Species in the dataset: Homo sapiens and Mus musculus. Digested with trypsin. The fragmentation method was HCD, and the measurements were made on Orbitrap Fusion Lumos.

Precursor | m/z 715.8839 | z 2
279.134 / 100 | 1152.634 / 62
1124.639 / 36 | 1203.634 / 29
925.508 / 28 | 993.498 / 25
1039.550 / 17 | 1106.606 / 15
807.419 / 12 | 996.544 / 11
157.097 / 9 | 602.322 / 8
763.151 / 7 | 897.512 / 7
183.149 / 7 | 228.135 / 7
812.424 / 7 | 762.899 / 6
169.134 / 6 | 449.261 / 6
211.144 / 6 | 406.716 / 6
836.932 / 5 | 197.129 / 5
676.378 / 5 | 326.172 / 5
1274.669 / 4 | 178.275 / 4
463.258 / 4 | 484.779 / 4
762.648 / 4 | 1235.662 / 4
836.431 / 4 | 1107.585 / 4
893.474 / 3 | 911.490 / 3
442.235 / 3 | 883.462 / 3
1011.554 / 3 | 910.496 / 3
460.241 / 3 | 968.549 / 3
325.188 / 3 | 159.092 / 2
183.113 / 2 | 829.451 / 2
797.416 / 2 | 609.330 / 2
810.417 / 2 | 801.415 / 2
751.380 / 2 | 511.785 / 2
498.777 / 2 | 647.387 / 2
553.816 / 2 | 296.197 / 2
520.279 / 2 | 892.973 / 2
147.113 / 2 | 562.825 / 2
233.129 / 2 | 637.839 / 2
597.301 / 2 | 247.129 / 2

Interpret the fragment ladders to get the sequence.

With m/z 715.8839 and charge 2+, the precursor has a neutral mass of 1429.753 Da.

y ladder (C-terminus first), start = water + proton (19.018):
y2 279.134: +260.116 = tentatively L/I + M(+15.99), or P + Y, order unknown
y4 520.279: +241.145 = tentatively L/I + Q, order unknown
y5 676.378: +156.099 = R
y6 807.419: +131.041 = M
y7 993.498: +186.079 = W
y9 1203.634: +210.136 = tentatively L/I + P, order unknown
y10 1274.669: +71.035 = A
Taking the last y ion from MH+ leaves 156.09 = tentatively R, or G + V, order unknown

Beginning at a proton (1.007), read the b ions from the N-terminus:
b(n) 157.097: +156.090 = tentatively R, or G + V, order unknown
b(n) 228.135: +71.038 = A
b(n) 325.188: +97.053 = P
b(n) 911.490: +586.302 = a stretch of undetermined residues
b(n) 1039.550: +128.060 = Q
b(n) 1152.634: +113.084 = L/I
Remaining mass between the last b ion and MH+ - H2O: 260.12 = tentatively L/I + M(+15.99), or P + Y, order unknown

Between the cleavages of b 325.188 and y 993.498, by the precursor mass: 113.08 = L/I

So far the sequence reads <gap 156.090>APLWMRQL<gap 260.116>, with masses in place of the unread parts. Mass does not tell L from I, so L stands for either.

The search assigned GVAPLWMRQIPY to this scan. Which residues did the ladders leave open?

156.090 = GV (calculated 156.090)
260.116 = PY (calculated 260.116)
Total: 1429.754 Da calculated, 1429.753 Da from the precursor.

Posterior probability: 0.99
Explained peaks:
279.134	y_2
520.279	y_4
676.378	y_5
807.419	y_6
993.498	y_7
1203.634	y_9
602.322	y_9^2
1274.669	y_10
637.839	y_10^2
157.097	b_2
228.135	b_3
325.188	b_4
911.490	b_8
1039.550	b_9
1152.634	b_10
893.474	b_8-H2O
1011.554	a_9
1124.639	a_10
183.149	internal-PL-CO
211.144	internal-PL
812.424	internal-PLWMRQ
159.092	immonium W